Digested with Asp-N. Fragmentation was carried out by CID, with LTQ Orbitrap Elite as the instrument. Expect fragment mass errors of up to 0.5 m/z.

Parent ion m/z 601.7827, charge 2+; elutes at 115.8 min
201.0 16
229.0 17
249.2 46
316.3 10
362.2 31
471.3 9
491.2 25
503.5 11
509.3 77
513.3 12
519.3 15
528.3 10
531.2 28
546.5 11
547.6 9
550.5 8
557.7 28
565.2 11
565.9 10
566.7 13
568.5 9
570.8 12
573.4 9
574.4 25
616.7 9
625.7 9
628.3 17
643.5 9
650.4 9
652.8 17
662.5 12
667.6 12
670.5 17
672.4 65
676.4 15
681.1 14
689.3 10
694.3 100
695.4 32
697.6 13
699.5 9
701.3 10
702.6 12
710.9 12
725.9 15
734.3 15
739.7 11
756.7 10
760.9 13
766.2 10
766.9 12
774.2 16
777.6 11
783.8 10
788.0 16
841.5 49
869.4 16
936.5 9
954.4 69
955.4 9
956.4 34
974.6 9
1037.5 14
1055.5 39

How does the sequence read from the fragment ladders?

Precursor (2+) at m/z 601.7827: neutral mass 1201.551 Da.

y-ion series, C-terminus onward, starting at 19.018 (water plus a proton):
y2 249.2: +230.2 = a gap (could be D + D, or E + T, or M + V, in either order)
y3 362.2: +113.0 = L/I
y4 509.3: +147.1 = F
y5 672.4: +163.1 = Y
y 974.6: +302.2 = an unread stretch
Spacing between the final y ion and MH+: 228.0 = a gap (could be D + L/I, or E + V, or M + P, or N + N, in either order)

b ions in order from the N-terminus, measured from a proton (1.007):
b2 229.0: +228.0 = a gap (could be D + L/I, or E + V, or M + P, or N + N, in either order)
b3 316.3: +87.3 = S
b5 531.2: +214.9 = a gap (could be K/Q + S, or N + T, in either order)
b6 694.3: +163.1 = Y
b7 841.5: +147.2 = F
b8 954.4: +112.9 = L/I
b9 1055.5: +101.1 = T
Gap from the last b ion to MH+ - H2O: 129.0 = E

Putting the steps together: <228.0>S<214.9>YFLTE. This is not a full sequence. Leu and Ile weigh the same, so both are written L.

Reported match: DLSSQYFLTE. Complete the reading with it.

DL weighs 228.111, for the gap of 228.0.
SQ weighs 215.091, for the gap of 214.9.
Calculated mass 1201.550 Da; observed 1201.551 Da.

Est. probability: 99%
Fragment assignments:
  201.0 a2+
  229.0 b2+
  249.2 y2+
  316.3 b3+
  362.2 y3+
  509.3 y4+
  513.3 b5-H2O+
  531.2 b5+
  672.4 y5+
  676.4 b6-H2O+
  694.3 b6+
  695.4 b6+ M+1
  841.5 b7+
  869.4 y7-H2O+
  936.5 b8-H2O+
  954.4 b8+
  955.4 b8+ M+1
  974.6 y8+
  1037.5 b9-H2O+
  1055.5 b9+